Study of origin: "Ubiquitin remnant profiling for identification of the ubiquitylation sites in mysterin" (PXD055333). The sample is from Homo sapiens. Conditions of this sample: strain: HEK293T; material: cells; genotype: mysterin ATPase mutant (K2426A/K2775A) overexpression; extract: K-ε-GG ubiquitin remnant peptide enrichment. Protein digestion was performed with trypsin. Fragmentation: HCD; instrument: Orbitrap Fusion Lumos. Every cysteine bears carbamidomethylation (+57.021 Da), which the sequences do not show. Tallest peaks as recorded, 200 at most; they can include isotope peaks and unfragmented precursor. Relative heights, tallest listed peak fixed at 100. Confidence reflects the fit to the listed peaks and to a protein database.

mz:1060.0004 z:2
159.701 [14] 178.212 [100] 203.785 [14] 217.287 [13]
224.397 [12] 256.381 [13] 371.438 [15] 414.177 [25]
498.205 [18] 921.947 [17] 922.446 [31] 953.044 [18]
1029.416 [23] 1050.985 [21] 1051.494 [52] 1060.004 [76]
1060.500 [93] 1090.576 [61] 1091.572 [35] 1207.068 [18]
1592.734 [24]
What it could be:
1. EFHLNESGDPSSK[+114.0429]STEIK - 50%
2. EFHLNESGDPSSKSTEIK[+114.0429] - 10%
3. something else - 40%
Neutral mass: 2117.986 Da
Peak annotations, assuming the first: 414.177 [b3], 921.947 [y16++], 922.446 [y16++ 13C], 1029.416 [b9], 1050.985 [prec-H2O++], 1051.494 [prec-NH3++], 1060.004 [prec++], 1060.500 [prec++ 13C], 1090.576 [y9], 1091.572 [y9 13C], 1592.734 [y14]